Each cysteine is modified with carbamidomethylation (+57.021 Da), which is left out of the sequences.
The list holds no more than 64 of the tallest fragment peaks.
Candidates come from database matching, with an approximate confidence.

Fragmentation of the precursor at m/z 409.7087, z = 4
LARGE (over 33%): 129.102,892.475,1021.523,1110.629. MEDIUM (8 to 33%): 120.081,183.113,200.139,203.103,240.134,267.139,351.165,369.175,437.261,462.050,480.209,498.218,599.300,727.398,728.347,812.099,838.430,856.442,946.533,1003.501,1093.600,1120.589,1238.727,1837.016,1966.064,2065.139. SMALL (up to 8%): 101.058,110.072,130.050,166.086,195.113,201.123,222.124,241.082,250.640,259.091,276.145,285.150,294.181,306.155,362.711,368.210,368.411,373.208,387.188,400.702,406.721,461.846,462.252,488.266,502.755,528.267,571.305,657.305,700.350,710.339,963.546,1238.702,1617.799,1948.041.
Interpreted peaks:
- y1 +F, 166.086
- y2 +K, 294.181
- y3²⁺ +A, 183.113
- y6²⁺ +RSH, 373.208
- y7 +F, 892.475
- y8 +E, 1021.523
- y9 +V, 1120.589
- b3 +EKE, 387.188
- y5-H2O, 571.305
- y6-H2O, 727.398
- y8-NH3²⁺, 502.755
- b2-H2O, 240.134
- b3-H2O, 369.175
- b4-H2O, 498.218
- int(FRSH), 528.267
- immonium H, 110.072
- immonium F, 120.081
Proposed sequence: EKEEVEFRSHAKF
Confidence: 99%
Chemical formula: C73H110N20O23; Backbone bonds with an ion: 8 of 12; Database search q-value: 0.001; Protein match: Gastric inhibitory polypeptide (Gip, P48756); Protein positions: 22-34; Precursor neutral mass: 1634.806 Da; Order not shown by the fragments: E1-E3, R8-H10

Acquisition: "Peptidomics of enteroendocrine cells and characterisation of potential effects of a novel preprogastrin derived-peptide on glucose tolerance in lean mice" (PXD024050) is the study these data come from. The sample was sourced from Mus musculus. Was there a digestion step? No, the peptides were measured without protease treatment. Instrument | Q Exactive.